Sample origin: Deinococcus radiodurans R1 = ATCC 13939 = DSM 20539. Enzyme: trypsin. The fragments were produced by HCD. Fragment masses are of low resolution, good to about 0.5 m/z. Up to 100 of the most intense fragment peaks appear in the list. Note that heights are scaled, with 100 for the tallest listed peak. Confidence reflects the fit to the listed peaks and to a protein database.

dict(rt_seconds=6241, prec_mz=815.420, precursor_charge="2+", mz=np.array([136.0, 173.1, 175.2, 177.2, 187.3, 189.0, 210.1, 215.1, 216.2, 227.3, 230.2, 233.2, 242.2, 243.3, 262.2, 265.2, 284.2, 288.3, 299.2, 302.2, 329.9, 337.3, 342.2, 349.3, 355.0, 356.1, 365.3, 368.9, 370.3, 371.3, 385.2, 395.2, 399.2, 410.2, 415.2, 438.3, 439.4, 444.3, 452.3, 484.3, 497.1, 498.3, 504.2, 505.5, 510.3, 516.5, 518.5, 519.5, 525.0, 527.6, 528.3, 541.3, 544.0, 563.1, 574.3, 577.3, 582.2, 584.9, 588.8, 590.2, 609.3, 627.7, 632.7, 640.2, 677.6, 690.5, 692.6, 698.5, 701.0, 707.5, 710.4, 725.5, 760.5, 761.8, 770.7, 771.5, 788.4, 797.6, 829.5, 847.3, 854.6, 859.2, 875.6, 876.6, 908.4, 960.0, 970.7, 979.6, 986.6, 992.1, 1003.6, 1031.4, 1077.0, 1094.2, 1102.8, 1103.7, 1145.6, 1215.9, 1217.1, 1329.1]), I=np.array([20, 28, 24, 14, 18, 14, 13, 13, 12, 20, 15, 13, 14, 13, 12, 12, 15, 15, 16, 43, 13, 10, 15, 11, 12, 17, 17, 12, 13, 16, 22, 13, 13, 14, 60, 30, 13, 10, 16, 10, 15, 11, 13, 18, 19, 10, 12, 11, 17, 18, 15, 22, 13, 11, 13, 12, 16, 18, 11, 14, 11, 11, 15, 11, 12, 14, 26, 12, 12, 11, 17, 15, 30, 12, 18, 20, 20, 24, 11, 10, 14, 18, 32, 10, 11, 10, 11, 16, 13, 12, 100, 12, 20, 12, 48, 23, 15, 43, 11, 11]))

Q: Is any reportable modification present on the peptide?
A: No reportable modification.

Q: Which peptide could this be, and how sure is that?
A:
- DGELLVQDTLEEIR, probability 99%

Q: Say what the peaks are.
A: 173.1: b2, 175.2: y1, 284.2: b3-H2O, 288.3: y2, 302.2: b3, 415.2: b4, 438.3: y7++, 510.3: b5-H2O, 528.3: b5, 760.5: y6, 875.6: y7, 876.6: y7 isotope, 1003.6: y8, 1102.8: y9, 1103.7: y9 isotope, 1215.9: y10, 1217.1: y10 isotope

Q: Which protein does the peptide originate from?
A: Nicotinamide phosphoribosyltransferase (DR_0294, Q9RXL6), residues 446 to 459.

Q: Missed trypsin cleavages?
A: No missed cleavages.

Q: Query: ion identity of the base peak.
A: The peak at m/z 1003.6 belongs to y8, i.e. the last 8 residues (QDTLEEIR), charge 1+.

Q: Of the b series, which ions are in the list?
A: b2, b3, b4 and b5.